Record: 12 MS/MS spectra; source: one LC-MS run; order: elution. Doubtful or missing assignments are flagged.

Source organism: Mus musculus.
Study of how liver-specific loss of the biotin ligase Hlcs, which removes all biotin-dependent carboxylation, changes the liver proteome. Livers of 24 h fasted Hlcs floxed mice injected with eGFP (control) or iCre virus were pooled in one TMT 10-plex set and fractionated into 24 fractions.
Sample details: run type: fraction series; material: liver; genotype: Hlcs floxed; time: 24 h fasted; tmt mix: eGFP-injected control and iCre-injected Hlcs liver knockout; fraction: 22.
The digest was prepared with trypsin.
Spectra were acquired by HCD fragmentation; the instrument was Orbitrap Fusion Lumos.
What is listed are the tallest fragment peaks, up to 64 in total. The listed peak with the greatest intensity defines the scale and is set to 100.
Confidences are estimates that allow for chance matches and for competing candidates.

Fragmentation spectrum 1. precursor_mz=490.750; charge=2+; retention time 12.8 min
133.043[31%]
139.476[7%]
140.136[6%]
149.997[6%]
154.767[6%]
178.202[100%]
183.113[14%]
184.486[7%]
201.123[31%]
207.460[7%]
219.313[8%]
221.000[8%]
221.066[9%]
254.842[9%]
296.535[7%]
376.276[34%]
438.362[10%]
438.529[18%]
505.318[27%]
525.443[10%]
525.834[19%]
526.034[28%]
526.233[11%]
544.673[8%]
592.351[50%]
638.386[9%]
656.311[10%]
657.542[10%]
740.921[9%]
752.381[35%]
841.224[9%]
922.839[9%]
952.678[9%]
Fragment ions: -
Best hit: no confident match

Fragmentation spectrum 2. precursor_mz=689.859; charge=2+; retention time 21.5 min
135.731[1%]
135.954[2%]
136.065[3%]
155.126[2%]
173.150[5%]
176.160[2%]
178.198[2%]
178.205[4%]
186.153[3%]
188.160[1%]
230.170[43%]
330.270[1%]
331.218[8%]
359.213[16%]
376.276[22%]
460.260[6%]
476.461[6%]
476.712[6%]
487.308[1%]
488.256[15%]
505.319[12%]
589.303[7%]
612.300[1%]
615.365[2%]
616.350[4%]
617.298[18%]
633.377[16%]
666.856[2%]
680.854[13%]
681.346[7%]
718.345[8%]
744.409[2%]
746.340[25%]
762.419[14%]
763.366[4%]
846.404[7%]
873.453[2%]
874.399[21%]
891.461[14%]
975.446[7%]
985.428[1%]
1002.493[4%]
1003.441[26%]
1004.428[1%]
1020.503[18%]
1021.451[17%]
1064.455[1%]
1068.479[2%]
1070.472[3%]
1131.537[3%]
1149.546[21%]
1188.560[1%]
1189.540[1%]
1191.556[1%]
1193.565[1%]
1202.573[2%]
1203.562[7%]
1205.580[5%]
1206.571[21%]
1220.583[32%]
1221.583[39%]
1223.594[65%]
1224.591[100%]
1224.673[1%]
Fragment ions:
- 230.17: cleaved tag
- 331.22: a1+
- 359.21: b1+
- 376.28: y1+
- 460.26: a2+
- 487.31: y2-H2O+
- 488.26: b2+
- 505.32: y2+
- 589.30: a3+
- 615.37: y3-H2O+
- 616.35: y3-NH3+
- 617.30: b3+
- 633.38: y3+
- 680.85: precursor-H2O++
- 681.35: precursor-NH3++
- 718.35: a4+
- 744.41: y4-H2O+
- 746.34: b4+
- 762.42: y4+
- 846.40: a5+
- 873.45: y5-H2O+
- 874.40: b5+
- 891.46: y5+
- 975.45: a6+
- 985.43: b6-H2O+
- 1002.49: y6-H2O+
- 1003.44: b6+
- 1020.50: y6+
Best hit: [+229.1629]-EEEEQEK[+229.1629] - confident
PTMs: a TMT 6/10/11-plex tag on the N-terminus and a TMT 6/10/11-plex tag on K7
Molecular formula: C52[13C]8H97N11[15N]2O23
Organism: Mus musculus
Order taken from the database: none

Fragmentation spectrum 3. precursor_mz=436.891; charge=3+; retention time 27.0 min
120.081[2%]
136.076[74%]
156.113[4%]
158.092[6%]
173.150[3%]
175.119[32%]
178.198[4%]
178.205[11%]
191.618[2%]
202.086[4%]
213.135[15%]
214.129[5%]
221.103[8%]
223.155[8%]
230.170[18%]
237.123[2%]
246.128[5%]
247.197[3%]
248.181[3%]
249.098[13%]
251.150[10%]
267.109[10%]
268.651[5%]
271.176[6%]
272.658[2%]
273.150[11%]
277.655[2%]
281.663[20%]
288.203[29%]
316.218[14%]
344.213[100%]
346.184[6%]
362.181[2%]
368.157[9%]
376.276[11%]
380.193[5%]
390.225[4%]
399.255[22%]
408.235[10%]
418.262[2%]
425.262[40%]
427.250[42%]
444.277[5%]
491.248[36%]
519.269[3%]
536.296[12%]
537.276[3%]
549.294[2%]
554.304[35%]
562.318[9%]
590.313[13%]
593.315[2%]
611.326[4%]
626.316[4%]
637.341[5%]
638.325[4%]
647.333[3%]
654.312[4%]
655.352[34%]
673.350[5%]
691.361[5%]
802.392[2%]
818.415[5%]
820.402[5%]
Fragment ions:
- 136.08: imm Y
- 158.09: y1-NH3+
- 175.12: y1+
- 213.14: y3++
- 223.16: HL-CO internal
- 230.17: cleaved tag
- 249.10: EH-H2O internal
- 251.15: HL internal
- 267.11: EH internal
- 268.65: y4-H2O++
- 271.18: y2-NH3+
- 277.66: y4++
- 288.20: y2+
- 316.22: a1+
- 344.21: b1+
- 362.18: EHL-H2O internal
- 368.16: TEH internal
- 380.19: EHL internal
- 408.24: y3-NH3+
- 425.26: y3+
- 427.25: b2-CH4SO+
- 491.25: b2+
- 536.30: y4-H2O+
- 537.28: y4-NH3+
- 554.30: y4+
- 590.31: b3-CH4SO+
- 626.32: a3+
- 637.34: y5-H2O+
- 638.33: y5-NH3+
- 654.31: b3+
- 655.35: y5+
- 691.36: b4-CH4SO+
- 818.42: y6+
- 820.40: b5-CH4SO+
Best hit: [+229.1629]-NM[+15.9949]YTEHLR - confident
PTMs: a TMT 6/10/11-plex tag on the N-terminus and oxidation on M2
Molecular formula: C53[13C]4H90N15[15N]O17S
Organism: Mus musculus
Order taken from the database: none

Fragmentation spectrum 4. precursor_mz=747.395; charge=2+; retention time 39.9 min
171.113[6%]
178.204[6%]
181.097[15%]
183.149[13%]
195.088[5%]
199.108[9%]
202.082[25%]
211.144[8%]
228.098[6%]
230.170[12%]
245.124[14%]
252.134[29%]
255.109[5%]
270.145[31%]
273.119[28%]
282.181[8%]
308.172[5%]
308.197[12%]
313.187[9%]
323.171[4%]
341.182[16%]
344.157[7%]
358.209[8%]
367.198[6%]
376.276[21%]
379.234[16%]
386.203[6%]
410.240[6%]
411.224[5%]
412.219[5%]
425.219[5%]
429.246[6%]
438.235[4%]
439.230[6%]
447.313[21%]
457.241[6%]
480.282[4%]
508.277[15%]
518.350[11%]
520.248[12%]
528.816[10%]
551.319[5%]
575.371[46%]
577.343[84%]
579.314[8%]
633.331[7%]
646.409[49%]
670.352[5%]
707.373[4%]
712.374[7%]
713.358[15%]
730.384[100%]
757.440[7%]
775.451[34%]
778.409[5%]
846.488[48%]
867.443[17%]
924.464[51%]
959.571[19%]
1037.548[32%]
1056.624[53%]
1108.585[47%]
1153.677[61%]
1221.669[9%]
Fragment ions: -
Best hit: none found

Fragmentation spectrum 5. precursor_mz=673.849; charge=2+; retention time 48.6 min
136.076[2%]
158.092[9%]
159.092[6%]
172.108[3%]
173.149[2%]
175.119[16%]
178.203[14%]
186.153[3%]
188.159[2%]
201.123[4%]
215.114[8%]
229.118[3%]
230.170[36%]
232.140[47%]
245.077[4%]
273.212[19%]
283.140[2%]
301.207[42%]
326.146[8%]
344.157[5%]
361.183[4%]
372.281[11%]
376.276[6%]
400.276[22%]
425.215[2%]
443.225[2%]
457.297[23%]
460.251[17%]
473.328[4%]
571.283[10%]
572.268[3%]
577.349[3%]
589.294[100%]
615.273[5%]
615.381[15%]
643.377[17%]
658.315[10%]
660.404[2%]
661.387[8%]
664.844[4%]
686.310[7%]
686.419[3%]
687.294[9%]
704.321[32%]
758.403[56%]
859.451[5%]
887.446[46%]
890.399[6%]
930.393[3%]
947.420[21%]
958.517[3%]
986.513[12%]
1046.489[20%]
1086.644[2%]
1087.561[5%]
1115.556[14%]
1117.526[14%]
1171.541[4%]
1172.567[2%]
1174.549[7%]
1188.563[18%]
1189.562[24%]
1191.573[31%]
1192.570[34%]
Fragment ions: -
Best hit: not identified

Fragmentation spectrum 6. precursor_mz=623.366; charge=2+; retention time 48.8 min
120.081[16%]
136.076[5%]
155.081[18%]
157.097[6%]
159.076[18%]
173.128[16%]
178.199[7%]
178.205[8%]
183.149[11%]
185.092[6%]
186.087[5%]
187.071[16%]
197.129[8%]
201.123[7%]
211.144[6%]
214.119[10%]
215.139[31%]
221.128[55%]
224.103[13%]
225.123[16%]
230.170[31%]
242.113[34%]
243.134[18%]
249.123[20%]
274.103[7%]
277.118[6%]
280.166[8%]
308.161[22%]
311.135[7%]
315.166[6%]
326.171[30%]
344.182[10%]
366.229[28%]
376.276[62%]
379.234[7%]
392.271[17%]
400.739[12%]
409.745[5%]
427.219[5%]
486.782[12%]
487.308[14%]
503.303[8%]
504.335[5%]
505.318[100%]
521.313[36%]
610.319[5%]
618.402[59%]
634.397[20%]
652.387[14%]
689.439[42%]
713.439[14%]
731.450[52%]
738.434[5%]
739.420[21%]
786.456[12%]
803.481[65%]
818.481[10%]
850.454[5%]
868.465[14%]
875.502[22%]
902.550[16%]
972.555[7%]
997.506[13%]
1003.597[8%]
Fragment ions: -
Best hit: no reliable match

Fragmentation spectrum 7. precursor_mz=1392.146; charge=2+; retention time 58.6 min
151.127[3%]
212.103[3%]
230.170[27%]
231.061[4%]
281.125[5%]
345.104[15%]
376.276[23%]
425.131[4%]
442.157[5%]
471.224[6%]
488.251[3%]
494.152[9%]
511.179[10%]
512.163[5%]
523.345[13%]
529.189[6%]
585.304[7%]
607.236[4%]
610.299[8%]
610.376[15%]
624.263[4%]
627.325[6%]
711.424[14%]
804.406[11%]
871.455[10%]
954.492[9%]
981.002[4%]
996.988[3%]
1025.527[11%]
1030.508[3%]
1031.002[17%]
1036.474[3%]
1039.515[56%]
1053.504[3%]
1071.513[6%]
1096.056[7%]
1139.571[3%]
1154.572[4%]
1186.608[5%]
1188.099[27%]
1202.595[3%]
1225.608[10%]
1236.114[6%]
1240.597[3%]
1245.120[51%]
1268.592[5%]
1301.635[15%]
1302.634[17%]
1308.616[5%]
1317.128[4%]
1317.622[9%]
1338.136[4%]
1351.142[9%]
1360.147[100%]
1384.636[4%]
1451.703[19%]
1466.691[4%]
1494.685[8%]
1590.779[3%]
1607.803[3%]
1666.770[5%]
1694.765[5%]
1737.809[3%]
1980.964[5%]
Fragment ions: -
Best hit: none found

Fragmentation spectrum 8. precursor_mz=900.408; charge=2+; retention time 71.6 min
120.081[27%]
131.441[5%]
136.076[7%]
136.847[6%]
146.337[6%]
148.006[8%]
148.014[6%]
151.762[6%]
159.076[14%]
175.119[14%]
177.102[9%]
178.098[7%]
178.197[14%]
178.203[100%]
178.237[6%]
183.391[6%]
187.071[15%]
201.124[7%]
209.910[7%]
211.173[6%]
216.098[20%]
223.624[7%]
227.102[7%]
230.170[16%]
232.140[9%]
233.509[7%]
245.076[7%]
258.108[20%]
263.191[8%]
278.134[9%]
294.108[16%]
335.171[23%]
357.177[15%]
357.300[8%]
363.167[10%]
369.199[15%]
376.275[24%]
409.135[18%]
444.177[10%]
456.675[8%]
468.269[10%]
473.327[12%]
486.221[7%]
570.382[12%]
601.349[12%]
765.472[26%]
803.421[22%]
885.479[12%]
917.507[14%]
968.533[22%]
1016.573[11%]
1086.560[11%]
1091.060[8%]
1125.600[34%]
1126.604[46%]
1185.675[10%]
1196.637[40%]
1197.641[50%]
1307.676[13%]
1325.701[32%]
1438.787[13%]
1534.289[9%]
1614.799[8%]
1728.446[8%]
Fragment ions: -
Best hit: none found

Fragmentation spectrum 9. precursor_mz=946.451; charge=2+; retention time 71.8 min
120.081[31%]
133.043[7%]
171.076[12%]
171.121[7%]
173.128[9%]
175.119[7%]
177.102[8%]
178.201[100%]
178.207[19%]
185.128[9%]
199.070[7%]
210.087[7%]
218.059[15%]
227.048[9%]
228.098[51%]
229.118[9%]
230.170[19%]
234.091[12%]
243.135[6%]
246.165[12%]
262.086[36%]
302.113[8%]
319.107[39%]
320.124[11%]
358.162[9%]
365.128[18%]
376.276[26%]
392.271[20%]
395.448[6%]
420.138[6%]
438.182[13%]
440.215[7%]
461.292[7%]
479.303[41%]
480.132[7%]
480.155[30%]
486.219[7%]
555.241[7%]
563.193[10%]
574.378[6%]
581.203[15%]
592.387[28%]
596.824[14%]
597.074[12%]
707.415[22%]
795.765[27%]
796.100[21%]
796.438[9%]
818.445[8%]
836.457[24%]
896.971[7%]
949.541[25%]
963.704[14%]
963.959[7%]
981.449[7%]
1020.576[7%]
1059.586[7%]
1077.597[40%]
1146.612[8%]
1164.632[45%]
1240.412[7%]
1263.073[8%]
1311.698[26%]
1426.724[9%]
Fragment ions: -
Best hit: not identified

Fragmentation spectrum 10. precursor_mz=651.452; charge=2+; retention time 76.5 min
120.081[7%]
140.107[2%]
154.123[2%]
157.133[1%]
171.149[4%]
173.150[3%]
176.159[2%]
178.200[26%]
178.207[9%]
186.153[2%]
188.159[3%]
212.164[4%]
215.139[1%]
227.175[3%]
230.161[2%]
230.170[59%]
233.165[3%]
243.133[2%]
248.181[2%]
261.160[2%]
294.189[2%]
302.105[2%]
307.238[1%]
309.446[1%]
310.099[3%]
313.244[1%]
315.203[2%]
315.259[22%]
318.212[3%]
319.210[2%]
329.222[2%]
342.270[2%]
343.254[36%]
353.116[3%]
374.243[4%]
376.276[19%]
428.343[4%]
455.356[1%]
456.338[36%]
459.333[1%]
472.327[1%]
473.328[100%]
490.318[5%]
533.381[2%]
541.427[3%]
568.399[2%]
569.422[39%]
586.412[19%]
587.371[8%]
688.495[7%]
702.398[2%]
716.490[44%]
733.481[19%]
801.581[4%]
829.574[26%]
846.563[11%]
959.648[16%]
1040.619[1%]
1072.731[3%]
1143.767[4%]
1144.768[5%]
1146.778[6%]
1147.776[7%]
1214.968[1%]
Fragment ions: -
Best hit: none found

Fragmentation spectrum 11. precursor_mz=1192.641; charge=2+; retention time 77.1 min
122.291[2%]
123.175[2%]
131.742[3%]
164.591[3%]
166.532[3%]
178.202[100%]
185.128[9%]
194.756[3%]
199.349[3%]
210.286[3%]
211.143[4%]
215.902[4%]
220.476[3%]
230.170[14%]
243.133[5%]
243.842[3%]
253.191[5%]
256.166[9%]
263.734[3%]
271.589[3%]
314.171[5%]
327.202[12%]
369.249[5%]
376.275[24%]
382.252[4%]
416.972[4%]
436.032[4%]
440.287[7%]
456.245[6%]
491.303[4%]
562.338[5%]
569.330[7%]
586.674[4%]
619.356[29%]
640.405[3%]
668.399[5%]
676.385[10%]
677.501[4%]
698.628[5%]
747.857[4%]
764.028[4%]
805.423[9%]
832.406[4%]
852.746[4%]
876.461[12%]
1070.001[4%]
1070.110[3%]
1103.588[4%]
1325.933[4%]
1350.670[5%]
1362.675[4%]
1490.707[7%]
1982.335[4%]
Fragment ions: -
Best hit: no reliable match

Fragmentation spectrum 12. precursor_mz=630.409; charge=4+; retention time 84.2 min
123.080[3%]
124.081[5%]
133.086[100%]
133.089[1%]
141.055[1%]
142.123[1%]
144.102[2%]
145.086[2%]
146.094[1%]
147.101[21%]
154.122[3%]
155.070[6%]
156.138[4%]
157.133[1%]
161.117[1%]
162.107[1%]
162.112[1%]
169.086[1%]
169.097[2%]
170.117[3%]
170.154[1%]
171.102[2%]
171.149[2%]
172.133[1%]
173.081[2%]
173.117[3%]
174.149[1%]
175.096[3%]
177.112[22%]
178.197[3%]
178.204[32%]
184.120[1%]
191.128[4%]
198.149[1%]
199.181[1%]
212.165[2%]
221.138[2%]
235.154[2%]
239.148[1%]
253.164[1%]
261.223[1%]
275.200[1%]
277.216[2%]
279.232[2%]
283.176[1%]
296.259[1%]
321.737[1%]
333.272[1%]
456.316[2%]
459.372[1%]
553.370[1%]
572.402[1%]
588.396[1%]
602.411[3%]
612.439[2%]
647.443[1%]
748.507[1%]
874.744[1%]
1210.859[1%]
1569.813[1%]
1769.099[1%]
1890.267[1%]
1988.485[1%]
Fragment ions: -
Best hit: no reliable match